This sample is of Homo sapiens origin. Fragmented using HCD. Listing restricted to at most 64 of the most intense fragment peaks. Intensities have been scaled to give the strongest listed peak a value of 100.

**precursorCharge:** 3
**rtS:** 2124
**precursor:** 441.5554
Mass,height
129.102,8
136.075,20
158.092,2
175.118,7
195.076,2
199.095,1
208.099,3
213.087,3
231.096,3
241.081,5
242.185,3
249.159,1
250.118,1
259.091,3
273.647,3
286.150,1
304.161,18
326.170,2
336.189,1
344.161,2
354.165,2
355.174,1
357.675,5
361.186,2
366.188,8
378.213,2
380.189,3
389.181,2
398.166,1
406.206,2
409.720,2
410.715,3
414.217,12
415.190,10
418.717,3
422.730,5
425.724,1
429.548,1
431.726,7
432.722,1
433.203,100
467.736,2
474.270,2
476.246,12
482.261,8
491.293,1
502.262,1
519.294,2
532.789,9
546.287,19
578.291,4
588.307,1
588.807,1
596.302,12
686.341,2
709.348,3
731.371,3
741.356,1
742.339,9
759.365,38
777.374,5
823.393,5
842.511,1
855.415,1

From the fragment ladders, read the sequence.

Charge 3+ and m/z 441.5554 put the neutral mass of the precursor at 1321.644 Da.

y ladder (C-terminus first), start = water + proton (19.018):
y1 175.118: +156.100 = R
y2 304.161: +129.043 = E
y3 433.203: +129.042 = E
y4 546.287: +113.084 = L/I
y5 709.348: +163.061 = Y
y6 823.393: +114.045 = N
From the final y ion to the full peptide (MH+): 499.26 = a gap, left open

Beginning at a proton (1.007), read the b ions from the N-terminus:
b2 259.091: +258.084 = possibly E + E
b ion 777.374: +518.283 = a gap, left open

From b 259.091, y 823.393 and the neutral mass: 241.17 = a mass that would fit K + L/I

Putting the steps together: (258.084 Da)(241.17 Da)NYLEER. This is not a full sequence. I and L are not distinguished.

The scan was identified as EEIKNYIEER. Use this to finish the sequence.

258.084: EE, 258.085 by calculation
241.17: IK, 241.179 by calculation
The peptide's calculated mass is 1321.651 Da.

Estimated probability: 0.99
Identified fragments:
136.075	immonium Y
158.092	y1-NH3
175.118	y1
208.099	y3-H2O 2+
231.096	a2
241.081	b2-H2O
242.185	internal-IK
259.091	b2
273.647	y4 2+
286.150	y2-H2O
304.161	y2
354.165	b3-H2O
355.174	y5 2+
380.189	b6-H2O 2+
406.206	internal-KNY
415.190	y3-H2O
433.203	y3
467.736	y7-NH3 2+
476.246	y7 2+
482.261	b4-H2O
519.294	internal-IKNY
532.789	y8 2+
546.287	y4
588.307	y9-H2O 2+
588.807	y9-H2O 2+ iso1
596.302	b5-H2O
709.348	y5
759.365	b6-H2O
777.374	b6
823.393	y6